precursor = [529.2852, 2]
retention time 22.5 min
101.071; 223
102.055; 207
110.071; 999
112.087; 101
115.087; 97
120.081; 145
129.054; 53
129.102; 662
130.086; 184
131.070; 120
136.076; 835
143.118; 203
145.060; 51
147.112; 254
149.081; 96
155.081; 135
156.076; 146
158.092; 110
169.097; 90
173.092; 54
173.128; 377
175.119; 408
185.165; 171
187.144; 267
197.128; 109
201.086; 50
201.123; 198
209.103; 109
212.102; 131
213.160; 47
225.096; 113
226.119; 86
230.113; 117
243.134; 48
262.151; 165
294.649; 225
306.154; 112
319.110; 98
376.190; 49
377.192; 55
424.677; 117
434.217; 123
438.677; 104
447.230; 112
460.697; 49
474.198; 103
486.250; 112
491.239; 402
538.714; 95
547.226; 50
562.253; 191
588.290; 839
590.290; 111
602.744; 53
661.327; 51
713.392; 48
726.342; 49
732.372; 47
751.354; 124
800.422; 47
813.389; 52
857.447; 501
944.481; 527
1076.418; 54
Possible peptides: {"LSGSARPQEL": "confident"}
Modified residues: none
Elemental formula: C44H76N14O16
Theoretical neutral mass: 1056.5564 Da
Observed mass: 1056.556 Da
Residues whose order the peaks leave open: A5-R6, P7-L10
Peak labels:
486.250 y4
713.392 y6
800.422 y7
857.447 y8
944.481 y9
201.123 b2
243.134 y2-H2O
173.128 a2
101.071 Q immonium
102.055 E immonium
112.087 R-NH3 immonium

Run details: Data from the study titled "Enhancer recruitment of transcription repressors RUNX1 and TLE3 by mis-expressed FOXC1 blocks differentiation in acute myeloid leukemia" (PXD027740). The sample material stems from Homo sapiens. Conditions of this sample: clinical group: acute myeloid leukemia; treatment: FOXC1 antibody pull-down; extract: RIME immunoprecipitate. Protein cleavage by trypsin. Precursors were fragmented using HCD; instrument: Q Exactive.